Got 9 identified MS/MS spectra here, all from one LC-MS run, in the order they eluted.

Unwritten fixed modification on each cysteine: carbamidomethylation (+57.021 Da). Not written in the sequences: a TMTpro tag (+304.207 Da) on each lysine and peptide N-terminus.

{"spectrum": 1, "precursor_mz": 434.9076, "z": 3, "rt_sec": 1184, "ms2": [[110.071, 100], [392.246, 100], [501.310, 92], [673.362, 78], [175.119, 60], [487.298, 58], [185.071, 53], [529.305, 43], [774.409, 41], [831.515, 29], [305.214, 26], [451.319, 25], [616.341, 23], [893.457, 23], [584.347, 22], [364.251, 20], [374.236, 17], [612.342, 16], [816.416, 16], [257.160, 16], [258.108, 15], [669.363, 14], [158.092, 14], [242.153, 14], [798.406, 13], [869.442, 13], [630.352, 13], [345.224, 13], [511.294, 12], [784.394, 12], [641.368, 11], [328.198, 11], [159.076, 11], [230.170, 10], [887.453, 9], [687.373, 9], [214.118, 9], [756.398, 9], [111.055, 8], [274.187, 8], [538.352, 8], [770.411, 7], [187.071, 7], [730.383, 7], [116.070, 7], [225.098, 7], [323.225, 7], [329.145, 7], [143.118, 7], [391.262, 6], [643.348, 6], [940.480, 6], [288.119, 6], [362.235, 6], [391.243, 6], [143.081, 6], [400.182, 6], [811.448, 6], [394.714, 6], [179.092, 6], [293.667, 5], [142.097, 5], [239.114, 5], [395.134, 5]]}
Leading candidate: SHTGEAAAVR
ID confidence: high
Other contenders: n/a
Monoisotopic mass: 1301.7013 Da
Error: -0.2 ppm
Bond coverage: 9 of 9
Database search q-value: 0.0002
Protein's organism: Mus musculus
Neutral mass: 1301.701 Da
Residues the ladder does not order: none
Marked peaks: immonium H (110.071) | internal AA (143.081) | y1-NH3 (158.092) | internal TG (159.076) | y1 (175.119) | internal GE (187.071) | internal AAA (214.118) | internal HT (239.114) | y2-NH3 (257.160) | internal GEA (258.108) | y2 (274.187) | internal TGE (288.119) | cleaved tag (305.214) | y3-NH3 (328.198) | internal GEAA (329.145) | y3 (345.224) | a1 (364.251) | b1 (392.246) | y5 (487.298) | a2 (501.310) | b2-H2O (511.294) | b2 (529.305) | b3-H2O (612.342) | y6 (616.341) | b3 (630.352) | b4-H2O (669.363) | y7 (673.362) | b4 (687.373) | y8-H2O (756.398) | y8 (774.409) | b5-H2O (798.406) | b5 (816.416) | b6-H2O (869.442) | b6 (887.453) | y9-H2O (893.457) | b7-H2O (940.480)

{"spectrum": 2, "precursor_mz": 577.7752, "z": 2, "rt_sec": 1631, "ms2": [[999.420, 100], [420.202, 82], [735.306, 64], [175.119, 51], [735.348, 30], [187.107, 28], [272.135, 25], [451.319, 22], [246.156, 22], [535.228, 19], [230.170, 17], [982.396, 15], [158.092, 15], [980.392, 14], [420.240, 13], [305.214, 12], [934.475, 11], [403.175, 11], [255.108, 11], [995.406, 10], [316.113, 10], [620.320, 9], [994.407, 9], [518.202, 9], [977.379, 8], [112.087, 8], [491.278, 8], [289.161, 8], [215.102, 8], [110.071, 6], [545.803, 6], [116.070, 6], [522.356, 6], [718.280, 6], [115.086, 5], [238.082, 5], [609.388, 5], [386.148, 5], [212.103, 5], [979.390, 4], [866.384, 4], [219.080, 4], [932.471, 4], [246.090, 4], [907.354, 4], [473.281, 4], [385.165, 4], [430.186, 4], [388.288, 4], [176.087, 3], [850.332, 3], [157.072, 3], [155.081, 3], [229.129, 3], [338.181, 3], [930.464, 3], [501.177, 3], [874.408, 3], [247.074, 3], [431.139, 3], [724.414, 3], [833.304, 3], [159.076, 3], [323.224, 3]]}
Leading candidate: DAEDMNR
ID confidence: high
Other contenders: n/a
Monoisotopic mass: 1153.5358 Da
Error: +0.0 ppm
Bond coverage: 6 of 6
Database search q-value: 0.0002
Protein's organism: Mus musculus
Neutral mass: 1153.536 Da
Residues the ladder does not order: none
Marked peaks: immonium R-NH3 (112.087) | y1-NH3 (158.092) | y1 (175.119) | internal DM-CO (219.080) | internal MN (246.090) | internal DM (247.074) | y2-NH3 (272.135) | y2 (289.161) | cleaved tag (305.214) | internal AED (316.113) | y3-NH3 (403.175) | y3 (420.202) | b1 (420.240) | b2 (491.278) | y4-NH3 (518.202) | y4 (535.228) | b3 (620.320) | y6-NH3 (718.280) | y6 (735.306) | b4 (735.348) | b5 (866.384)

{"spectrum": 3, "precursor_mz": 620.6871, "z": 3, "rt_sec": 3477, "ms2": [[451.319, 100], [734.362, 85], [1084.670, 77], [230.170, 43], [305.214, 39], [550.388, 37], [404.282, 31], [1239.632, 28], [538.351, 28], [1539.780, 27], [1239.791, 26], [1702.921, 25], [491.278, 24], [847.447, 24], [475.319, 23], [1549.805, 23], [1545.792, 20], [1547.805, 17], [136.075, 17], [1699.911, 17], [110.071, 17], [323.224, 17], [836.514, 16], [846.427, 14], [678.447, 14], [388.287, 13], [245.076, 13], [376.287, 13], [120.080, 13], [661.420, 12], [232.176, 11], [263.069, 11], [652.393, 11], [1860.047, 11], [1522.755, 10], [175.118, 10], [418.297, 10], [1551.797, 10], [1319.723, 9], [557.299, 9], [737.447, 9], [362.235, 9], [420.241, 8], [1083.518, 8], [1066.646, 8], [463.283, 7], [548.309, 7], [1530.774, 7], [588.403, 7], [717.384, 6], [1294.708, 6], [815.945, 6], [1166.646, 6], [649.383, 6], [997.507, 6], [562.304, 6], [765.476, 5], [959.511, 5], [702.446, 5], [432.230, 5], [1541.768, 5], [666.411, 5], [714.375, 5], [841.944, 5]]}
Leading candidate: ASRDEIFAQSK
ID confidence: high
Other contenders: n/a
Monoisotopic mass: 1859.0398 Da
Error: -0.2 ppm
Bond coverage: 6 of 10
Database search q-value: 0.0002
Protein's organism: Mus musculus
Neutral mass: 1859.039 Da
Residues the ladder does not order: A1-S2, R3-E5, I6-F7
Marked peaks: immonium F (120.080) | cleaved tag (305.214) | b5^2+ (432.230) | y1 (451.319) | b2 (463.283) | y2 (538.351) | b7^2+ (562.304) | y3-NH3 (649.383) | y3 (666.411) | b4-NH3 (717.384) | y4 (737.447) | b5-NH3 (846.427) | b6-NH3 (959.511) | p (1860.047)

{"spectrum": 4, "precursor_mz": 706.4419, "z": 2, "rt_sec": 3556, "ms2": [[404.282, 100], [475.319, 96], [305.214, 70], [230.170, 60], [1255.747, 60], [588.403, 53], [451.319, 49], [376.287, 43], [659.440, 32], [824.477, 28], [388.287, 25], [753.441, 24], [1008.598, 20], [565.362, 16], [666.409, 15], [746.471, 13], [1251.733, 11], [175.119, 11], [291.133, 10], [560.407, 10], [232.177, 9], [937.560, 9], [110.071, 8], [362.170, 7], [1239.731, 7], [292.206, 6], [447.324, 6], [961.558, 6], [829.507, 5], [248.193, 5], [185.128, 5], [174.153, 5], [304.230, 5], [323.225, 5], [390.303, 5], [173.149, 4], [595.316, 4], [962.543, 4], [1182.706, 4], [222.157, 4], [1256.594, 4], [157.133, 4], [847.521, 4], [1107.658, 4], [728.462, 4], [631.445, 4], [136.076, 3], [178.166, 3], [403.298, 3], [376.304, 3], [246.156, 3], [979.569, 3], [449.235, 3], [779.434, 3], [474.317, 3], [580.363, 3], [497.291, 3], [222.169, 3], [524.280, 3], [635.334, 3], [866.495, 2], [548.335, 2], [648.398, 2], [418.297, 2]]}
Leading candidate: VAIASTNK
ID confidence: high
Other contenders: n/a
Monoisotopic mass: 1410.8692 Da
Error: +0.1 ppm
Bond coverage: 7 of 7
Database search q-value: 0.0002
Protein's organism: Mus musculus
Neutral mass: 1410.869 Da
Residues the ladder does not order: none
Marked peaks: internal AI-CO (157.133) | internal AI (185.128) | cleaved tag (305.214) | a1 (376.287) | b1 (404.282) | a2 (447.324) | y1 (451.319) | b2 (475.319) | y2-NH3 (548.335) | a3 (560.407) | y2 (565.362) | b3 (588.403) | a4 (631.445) | y3-H2O (648.398) | b4 (659.440) | y3 (666.409) | b5-H2O (728.462) | b5 (746.471) | y4 (753.441) | y5 (824.477) | b6-H2O (829.507) | b6 (847.521) | y6 (937.560) | b7 (961.558) | y7 (1008.598)

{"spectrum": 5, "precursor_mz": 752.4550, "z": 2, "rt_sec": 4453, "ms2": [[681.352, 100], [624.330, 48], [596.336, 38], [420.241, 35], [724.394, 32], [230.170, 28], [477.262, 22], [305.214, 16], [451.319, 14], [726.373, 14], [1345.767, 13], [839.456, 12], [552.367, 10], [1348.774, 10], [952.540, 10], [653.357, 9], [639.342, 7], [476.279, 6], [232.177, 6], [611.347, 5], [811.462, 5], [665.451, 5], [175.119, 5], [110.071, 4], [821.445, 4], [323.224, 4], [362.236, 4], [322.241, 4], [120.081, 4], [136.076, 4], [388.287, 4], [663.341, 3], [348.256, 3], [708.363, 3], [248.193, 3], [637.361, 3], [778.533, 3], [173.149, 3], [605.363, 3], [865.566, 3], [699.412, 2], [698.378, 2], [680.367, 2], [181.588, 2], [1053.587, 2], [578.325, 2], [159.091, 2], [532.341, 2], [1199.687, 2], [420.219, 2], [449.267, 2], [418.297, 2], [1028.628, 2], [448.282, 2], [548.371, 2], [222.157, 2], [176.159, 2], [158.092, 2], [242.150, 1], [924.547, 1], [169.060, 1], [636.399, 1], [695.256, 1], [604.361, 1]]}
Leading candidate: GNYSLITK
ID confidence: high
Other contenders: n/a
Monoisotopic mass: 1502.8954 Da
Error: +0.0 ppm
Bond coverage: 7 of 7
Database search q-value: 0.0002
Protein's organism: Mus musculus
Neutral mass: 1502.895 Da
Residues the ladder does not order: none
Marked peaks: immonium Y (136.076) | cleaved tag (305.214) | b1 (362.236) | a2 (448.282) | y1 (451.319) | b2 (476.279) | y2 (552.367) | a3 (611.347) | b3 (639.342) | y3 (665.451) | a4 (698.378) | b4-H2O (708.363) | b4 (726.373) | y4 (778.533) | a5 (811.462) | b5-H2O (821.445) | b5 (839.456) | y5 (865.566) | a6 (924.547) | b6 (952.540) | y6 (1028.628) | b7 (1053.587)

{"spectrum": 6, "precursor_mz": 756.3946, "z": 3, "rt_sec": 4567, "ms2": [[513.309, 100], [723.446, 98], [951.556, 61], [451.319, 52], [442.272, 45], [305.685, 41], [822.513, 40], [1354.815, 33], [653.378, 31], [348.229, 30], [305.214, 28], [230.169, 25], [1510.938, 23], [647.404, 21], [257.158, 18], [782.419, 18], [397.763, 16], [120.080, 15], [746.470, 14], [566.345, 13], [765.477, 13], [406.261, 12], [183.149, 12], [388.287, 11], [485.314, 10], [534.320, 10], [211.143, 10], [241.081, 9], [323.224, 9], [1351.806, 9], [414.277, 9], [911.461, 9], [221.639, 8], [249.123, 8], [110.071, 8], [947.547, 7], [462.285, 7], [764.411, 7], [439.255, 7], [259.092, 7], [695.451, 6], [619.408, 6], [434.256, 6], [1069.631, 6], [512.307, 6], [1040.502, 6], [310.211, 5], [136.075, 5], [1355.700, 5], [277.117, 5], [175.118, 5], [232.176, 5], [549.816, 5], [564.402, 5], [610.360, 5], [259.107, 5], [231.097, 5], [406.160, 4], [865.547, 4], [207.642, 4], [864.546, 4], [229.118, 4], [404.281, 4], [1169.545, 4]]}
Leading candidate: HAPLVEFEEEESDK
ID confidence: high
Other contenders: n/a
Monoisotopic mass: 2266.1614 Da
Error: +0.2 ppm
Bond coverage: 13 of 13
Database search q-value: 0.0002
Protein's organism: Mus musculus
Neutral mass: 2266.162 Da
Residues the ladder does not order: none
Marked peaks: immonium H (110.071) | immonium F (120.080) | internal PL-CO (183.149) | internal PL (211.143) | b1^2+ (221.639) | internal VE (229.118) | internal EE-CO (231.097) | internal EE-H2O (241.081) | internal EF-CO (249.123) | b2^2+ (257.158) | internal EE (259.092) | internal EF-H2O (259.107) | internal EF (277.117) | cleaved tag (305.214) | b3^2+ (305.685) | internal PLV (310.211) | internal EFE (406.160) | a1 (414.277) | internal PLVE (439.255) | b1 (442.272) | y1 (451.319) | a2 (485.314) | b2 (513.309) | b7^2+ (549.816) | y2 (566.345) | b3 (610.360) | y3 (653.378) | a4 (695.451) | b4 (723.446) | y4-H2O (764.411) | y4 (782.419) | b5 (822.513) | y5 (911.461) | b6 (951.556) | y6 (1040.502) | y7 (1169.545)
Likely also present: TQLVSNLK [z=2] - b2 (534.320) | y2 (564.402) | b3 (647.404) | b4 (746.470) | y4 (765.477) | y5 (864.546) | b6 (947.547)

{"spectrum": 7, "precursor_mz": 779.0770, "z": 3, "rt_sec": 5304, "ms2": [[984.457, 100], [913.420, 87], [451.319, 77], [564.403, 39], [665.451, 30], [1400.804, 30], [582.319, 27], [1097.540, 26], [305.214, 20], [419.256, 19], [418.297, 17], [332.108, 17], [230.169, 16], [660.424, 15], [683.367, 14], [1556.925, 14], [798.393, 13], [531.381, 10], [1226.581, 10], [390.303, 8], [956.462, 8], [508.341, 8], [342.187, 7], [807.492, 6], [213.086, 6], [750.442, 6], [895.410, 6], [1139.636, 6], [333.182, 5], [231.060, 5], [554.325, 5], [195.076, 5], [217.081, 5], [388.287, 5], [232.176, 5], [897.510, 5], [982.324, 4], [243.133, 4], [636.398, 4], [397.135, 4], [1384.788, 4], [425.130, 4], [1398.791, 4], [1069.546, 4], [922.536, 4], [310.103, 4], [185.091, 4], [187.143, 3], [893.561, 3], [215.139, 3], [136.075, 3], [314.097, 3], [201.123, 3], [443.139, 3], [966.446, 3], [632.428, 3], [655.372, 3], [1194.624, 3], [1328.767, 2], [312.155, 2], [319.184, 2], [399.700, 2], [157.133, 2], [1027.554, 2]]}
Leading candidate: NYTDDAIETDDLTIK
ID confidence: high
Other contenders: n/a
Monoisotopic mass: 2334.2088 Da
Error: +0.2 ppm
Bond coverage: 12 of 14
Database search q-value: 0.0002
Protein's organism: Mus musculus
Neutral mass: 2334.209 Da
Residues the ladder does not order: T9-D10, D11-L12
Marked peaks: immonium Y (136.075) | internal LT-CO (187.143) | internal LT (215.139) | internal TD (217.081) | internal DD (231.060) | internal IE (243.133) | cleaved tag (305.214) | internal TDD-H2O (314.097) | internal TDD (332.108) | b1 (419.256) | y1 (451.319) | a2 (554.325) | y2 (564.403) | b2 (582.319) | a3 (655.372) | y3 (665.451) | b3 (683.367) | b4 (798.393) | y5 (893.561) | b5-H2O (895.410) | b5 (913.420) | a6 (956.462) | b6-H2O (966.446) | b6 (984.457) | a7 (1069.546) | b7 (1097.540) | b8 (1226.581)

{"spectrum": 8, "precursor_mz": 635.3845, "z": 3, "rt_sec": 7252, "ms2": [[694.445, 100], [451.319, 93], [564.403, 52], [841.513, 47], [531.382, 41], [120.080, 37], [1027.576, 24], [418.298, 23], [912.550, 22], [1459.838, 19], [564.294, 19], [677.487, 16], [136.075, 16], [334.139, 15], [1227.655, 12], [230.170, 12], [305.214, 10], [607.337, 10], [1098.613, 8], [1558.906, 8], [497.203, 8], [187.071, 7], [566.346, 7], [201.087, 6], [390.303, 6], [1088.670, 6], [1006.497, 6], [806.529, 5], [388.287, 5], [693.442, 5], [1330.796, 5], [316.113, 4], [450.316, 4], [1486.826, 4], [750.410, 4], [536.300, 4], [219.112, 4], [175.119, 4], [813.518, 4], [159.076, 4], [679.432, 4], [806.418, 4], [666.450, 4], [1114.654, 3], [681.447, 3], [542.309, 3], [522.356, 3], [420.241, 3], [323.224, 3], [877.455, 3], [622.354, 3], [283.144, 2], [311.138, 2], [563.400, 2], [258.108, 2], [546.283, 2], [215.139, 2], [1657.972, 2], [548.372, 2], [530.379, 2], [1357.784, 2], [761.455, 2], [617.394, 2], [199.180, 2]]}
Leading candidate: IIYFADAELLK
ID confidence: high
Other contenders: n/a
Monoisotopic mass: 1903.1316 Da
Error: +0.0 ppm
Bond coverage: 10 of 10
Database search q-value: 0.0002
Protein's organism: Mus musculus
Neutral mass: 1903.132 Da
Residues the ladder does not order: none
Marked peaks: immonium F (120.080) | immonium Y (136.075) | internal AD-CO (159.076) | internal AD (187.071) | internal AE (201.087) | internal FA (219.112) | internal ADA (258.108) | internal YF-CO (283.144) | cleaved tag (305.214) | internal YF (311.138) | internal DAE (316.113) | internal FAD (334.139) | a1 (390.303) | b1 (418.298) | y1 (451.319) | internal YFAD (497.203) | b2 (531.382) | y2 (564.403) | a3 (666.450) | y3 (677.487) | b3 (694.445) | y4 (806.529) | a4 (813.518) | b4 (841.513) | b5 (912.550) | b6 (1027.576) | b7 (1098.613) | b8 (1227.655)

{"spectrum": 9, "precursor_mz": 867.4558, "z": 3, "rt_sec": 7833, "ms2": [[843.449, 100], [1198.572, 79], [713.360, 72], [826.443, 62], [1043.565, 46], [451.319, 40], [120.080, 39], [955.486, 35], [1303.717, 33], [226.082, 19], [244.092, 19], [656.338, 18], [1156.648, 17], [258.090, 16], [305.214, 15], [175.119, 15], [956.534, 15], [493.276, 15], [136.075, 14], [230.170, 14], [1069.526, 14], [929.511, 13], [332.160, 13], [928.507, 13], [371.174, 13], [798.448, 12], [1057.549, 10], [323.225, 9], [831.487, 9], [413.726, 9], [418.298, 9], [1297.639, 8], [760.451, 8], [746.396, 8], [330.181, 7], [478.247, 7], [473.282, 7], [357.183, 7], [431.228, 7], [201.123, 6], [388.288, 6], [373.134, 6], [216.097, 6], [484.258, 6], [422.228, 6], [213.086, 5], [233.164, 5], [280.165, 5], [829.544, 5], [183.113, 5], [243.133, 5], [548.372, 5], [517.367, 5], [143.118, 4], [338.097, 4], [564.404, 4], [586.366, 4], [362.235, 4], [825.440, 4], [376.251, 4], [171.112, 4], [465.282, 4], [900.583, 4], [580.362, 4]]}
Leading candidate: GMYGIENEVFLSLPCILNAR
ID confidence: high
Other contenders: n/a
Monoisotopic mass: 2599.3463 Da
Error: -0.3 ppm
Bond coverage: 17 of 19
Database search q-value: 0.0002
Protein's organism: Mus musculus
Neutral mass: 2599.346 Da
Residues the ladder does not order: L17-A19
Marked peaks: immonium F (120.080) | immonium Y (136.075) | internal GI-CO (143.118) | internal GI (171.112) | y1 (175.119) | internal LS-H2O (183.113) | internal LS (201.123) | internal EN-CO (216.097) | internal EN-H2O (226.082) | internal IE (243.133) | internal EN (244.092) | internal PC (258.090) | cleaved tag (305.214) | b1 (362.235) | internal LPC (371.174) | internal ENE (373.134) | y7^2+ (422.228) | a2 (465.282) | y4 (473.282) | internal LPCI (484.258) | b2 (493.276) | y5 (586.366) | b3 (656.338) | b4 (713.360) | y6 (746.396) | a5 (798.448) | b5 (826.443) | y7 (843.449) | b6 (955.486) | y8 (956.534) | y9 (1043.565) | b7 (1069.526) | y10 (1156.648) | b8 (1198.572) | b9 (1297.639) | y11 (1303.717)

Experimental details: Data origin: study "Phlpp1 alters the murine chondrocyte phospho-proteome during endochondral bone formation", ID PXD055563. The sample originates from Mus musculus. Sample conditions: material: chondrocytes; extract: total protein (unenriched); fraction: 03. Proteolysis: trypsin. The mass spectrometer was Orbitrap Fusion Lumos.